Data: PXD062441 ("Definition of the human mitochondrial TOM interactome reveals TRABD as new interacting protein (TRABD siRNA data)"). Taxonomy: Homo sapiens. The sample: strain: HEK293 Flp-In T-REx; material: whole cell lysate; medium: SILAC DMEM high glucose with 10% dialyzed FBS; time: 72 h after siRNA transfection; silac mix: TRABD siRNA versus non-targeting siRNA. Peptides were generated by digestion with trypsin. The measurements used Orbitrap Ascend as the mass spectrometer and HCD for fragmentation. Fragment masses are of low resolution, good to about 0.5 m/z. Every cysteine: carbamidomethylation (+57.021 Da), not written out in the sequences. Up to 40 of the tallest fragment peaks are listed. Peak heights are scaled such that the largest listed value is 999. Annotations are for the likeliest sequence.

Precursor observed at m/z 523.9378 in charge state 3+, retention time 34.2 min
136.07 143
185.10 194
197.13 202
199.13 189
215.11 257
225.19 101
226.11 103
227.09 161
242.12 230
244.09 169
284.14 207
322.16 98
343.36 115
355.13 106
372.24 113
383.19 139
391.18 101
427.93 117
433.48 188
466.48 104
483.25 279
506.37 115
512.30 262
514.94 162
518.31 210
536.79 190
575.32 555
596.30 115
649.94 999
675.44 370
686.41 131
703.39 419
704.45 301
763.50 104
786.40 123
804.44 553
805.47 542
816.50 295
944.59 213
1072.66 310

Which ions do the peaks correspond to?
y1+ +R[Label:13C(6)15N(4)] (185.10), y2+ +H (322.16), y4+ +PV (518.31), y5+ +G (575.32), y6+ +Q (703.39), y7+ +L (816.50), y8+ +Q (944.59), y10+ +GA (1072.66), y10++ (536.79), y12++ +PE (649.94), y6-NH3+ (686.41), a3+ (244.09)

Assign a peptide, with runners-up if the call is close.
DGVPEGAQLQGPVHR[Label:13C(6)15N(4)]
Reliability: firm
Also possible: none found